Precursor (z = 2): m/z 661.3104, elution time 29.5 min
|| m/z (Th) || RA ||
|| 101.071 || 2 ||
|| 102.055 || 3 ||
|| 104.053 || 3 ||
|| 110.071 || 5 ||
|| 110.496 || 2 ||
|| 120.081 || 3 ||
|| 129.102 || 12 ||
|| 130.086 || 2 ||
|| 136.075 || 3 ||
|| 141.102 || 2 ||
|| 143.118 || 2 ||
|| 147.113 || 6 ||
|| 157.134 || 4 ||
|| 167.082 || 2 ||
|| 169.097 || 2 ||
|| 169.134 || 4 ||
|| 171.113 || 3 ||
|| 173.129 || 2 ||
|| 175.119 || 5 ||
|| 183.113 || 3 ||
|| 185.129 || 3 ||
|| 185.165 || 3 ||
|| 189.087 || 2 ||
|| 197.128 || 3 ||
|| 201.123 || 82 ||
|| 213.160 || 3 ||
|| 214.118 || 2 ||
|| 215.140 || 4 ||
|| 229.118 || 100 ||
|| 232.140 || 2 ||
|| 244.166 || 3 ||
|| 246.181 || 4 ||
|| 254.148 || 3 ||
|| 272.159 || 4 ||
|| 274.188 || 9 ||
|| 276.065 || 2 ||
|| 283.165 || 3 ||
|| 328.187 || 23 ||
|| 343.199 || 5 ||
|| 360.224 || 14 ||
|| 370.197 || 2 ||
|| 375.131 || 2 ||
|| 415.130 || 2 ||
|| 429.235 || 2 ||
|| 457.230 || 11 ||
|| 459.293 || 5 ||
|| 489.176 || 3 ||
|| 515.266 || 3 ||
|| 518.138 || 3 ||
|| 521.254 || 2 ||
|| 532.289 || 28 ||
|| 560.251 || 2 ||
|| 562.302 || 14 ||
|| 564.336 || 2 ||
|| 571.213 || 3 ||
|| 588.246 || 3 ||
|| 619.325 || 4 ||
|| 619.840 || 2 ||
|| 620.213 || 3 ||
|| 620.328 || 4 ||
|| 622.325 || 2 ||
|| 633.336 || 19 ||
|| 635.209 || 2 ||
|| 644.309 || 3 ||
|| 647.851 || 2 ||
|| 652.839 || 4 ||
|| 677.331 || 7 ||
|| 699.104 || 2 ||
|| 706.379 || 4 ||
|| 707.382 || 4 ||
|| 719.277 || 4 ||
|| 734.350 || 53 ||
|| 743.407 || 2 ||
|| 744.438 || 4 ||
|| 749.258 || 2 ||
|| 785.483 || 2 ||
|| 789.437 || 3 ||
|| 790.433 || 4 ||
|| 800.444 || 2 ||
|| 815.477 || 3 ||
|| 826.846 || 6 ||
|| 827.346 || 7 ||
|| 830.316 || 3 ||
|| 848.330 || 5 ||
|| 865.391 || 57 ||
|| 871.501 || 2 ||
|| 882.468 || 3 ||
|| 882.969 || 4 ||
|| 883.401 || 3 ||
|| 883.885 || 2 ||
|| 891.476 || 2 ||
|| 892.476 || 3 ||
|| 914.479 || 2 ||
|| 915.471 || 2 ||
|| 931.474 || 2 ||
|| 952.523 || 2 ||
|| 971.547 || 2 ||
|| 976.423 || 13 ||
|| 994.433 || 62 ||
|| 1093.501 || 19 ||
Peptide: DLVEMGDCVNVK [0.99]
Chemical formula: C54H92N14O20S2 | Monoisotopic mass: 1320.6054 Da | Error: +0.7 ppm | Intensity explained: 66% | Bond coverage: 10 of 11 | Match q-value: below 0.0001
What each peak is: 229.12 (b2); 201.12 (a2); 994.43 (y9); 865.39 (y8); 734.35 (y7); 328.19 (b3); 1093.50 (y10); 360.22 (y3); 562.30 (y5); 976.42 (y9-H2O); 129.10 (y1-H2O); 457.23 (b4); 677.33 (y6); 147.11 (y1); 343.20 (y3-NH3); 459.29 (y4); 246.18 (y2); 102.06 (imm E); 185.17 (int. LV-CO); 104.05 (imm M); 213.16 (int. LV); 214.12 (int. VN); 375.13 (int. GDCV); 130.09 (y1-NH3); 429.24 (a4); 276.07 (int. GDC)

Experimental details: The origin of the sample is Akkermansia muciniphila ATCC BAA-835. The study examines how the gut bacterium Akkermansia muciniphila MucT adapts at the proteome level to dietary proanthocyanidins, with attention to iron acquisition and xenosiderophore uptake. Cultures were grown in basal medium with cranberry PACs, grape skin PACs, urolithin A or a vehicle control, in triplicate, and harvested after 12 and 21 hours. Sample conditions: strain: MucT (ATCC BAA-835); material: cells; medium: basal medium; treatment: vehicle control; time: 21 h. Digestion was done with trypsin. The spectra come from Orbitrap Exploris 480, and fragmentation was by HCD.